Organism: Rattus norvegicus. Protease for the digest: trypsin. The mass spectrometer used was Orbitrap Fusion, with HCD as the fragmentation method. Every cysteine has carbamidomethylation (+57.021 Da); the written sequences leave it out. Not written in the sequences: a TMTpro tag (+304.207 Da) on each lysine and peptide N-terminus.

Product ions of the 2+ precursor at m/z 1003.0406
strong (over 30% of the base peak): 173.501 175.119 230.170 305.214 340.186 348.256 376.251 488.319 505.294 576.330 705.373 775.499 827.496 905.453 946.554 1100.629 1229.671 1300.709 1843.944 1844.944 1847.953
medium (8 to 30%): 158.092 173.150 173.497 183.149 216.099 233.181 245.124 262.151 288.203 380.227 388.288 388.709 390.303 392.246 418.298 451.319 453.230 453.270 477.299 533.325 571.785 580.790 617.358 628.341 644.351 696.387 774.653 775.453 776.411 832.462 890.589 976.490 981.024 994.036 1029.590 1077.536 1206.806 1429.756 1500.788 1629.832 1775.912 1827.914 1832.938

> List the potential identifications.
- AEAEAEATTPIELISR 99%

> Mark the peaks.
376.251 = b(1); 505.294 = b(2); 305.214 = tag ion; 705.373 = b(4); 175.119 = y(1); 488.319 = y(4); 1100.629 = y(10); 827.496 = y(7); 1300.709 = y(12); 340.186 = internal PIE; 905.453 = b(6); 348.256 = a(1); 576.330 = b(3); 1229.671 = y(11); 1500.788 = y(14); 976.490 = b(7); 776.411 = b(5); 1629.832 = y(15); 245.124 = y(2)-NH3; 453.270 = internal PIEL; 994.036 = precursor-H2O^2; 1029.590 = y(9); 477.299 = a(2); 262.151 = y(2); 1429.756 = y(13); 158.092 = y(1)-NH3; 1077.536 = b(8); 617.358 = y(5)